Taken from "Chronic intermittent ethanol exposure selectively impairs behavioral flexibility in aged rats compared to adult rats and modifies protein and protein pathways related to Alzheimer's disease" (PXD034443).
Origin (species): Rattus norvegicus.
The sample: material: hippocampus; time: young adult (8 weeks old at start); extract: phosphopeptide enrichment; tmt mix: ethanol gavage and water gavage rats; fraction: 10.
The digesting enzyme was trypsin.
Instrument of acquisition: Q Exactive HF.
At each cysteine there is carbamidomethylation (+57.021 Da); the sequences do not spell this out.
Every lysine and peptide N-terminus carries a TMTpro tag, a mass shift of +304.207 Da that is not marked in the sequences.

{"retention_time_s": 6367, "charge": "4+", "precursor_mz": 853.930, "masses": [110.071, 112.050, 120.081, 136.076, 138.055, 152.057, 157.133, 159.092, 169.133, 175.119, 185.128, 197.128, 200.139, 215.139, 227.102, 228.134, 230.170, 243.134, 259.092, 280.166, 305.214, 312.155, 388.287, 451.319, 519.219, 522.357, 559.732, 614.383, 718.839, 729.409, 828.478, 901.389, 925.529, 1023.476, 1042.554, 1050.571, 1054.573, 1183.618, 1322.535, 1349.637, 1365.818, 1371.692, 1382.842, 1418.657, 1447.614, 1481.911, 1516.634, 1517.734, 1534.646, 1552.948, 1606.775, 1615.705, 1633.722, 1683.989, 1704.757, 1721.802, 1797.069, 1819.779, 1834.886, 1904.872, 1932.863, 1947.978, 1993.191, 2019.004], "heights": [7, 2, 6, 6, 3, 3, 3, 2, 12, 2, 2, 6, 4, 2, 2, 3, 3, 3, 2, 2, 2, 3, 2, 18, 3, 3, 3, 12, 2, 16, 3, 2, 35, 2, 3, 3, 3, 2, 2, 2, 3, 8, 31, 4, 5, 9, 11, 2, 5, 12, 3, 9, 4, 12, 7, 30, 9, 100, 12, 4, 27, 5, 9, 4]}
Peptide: EHS[Phospho]NEHVTESVADLLALEEPVDYK
Confidence in the match: 0.85
Also possible: EHSNEHVT[Phospho]ESVADLLALEEPVDYK (confidence 0.05)
These differ only in where the modification sits.
PTMs: phosphorylation on S3
Molecular formula: C134[13C]14H233N32[15N]4O53P
Matched intensity: 72%
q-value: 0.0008
Precursor neutral mass: 3411.691 Da
Stretches of unproven order: E1-H6, V7-E9, A16-L17
Ion assignments (first sequence): y1 (451.319), y2 (614.383), y3 (729.409), y4 (828.478), y5 (925.529), y6 (1054.573), y7 (1183.618), b6(2+) (559.732), b9 (1447.614), b10 (1534.646), b11 (1633.722), b12 (1704.757), b13 (1819.779), b14 (1932.863), b15(2+) (1023.476), b9-98 (1349.637), b10-18 (1516.634), b10-98(2+) (718.839), b11-18 (1615.705), b12-98 (1606.775), b13-98 (1721.802), b13-18(2+) (901.389), b14-98 (1834.886), b15-98 (1947.978), b16-98 (2019.004), a14 (1904.872), int(LA-28) (157.133), int(PV-28) (169.133), int(LA) (185.128), int(PV) (197.128), int(LE-28) (215.139), int(EP) (227.102), int(LE) (243.134), int(EE) (259.092), int(PVD) (312.155), imm(H) (110.071), imm(Y) (136.076), whole tag (305.214)